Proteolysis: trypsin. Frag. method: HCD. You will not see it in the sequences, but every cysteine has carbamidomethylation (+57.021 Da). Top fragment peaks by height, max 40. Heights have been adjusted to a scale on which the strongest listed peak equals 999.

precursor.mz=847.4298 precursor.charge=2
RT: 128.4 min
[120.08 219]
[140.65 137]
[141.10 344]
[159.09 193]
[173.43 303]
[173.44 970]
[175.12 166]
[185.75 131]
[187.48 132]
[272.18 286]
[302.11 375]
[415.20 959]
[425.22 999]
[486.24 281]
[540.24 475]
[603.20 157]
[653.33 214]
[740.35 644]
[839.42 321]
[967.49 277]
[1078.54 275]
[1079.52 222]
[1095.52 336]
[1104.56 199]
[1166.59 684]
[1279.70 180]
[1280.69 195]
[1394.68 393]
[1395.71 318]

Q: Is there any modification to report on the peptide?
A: Yes, namely deamidation on N11.

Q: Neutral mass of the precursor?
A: Mass (neutral) 1692.845 Da, computed as (m/z − 1.00728) × 2.

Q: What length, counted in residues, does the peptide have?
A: Its length is 14 residues.

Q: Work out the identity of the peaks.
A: 425.22 is y3+, 415.20 is b3+, 1166.59 is y10+, 740.35 is y6+, 540.24 is y4+, 1394.68 is y12+, 302.11 is int WD, 839.42 is y7+, 272.18 is a2+, 486.24 is int WDLA, 967.49 is y8+, 1078.54 is y9-NH3+, 653.33 is y5+, 159.09 is immonium W, 175.12 is y1+

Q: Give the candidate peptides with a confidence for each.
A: IWDLAQQVSLN(deam)SYR 0.99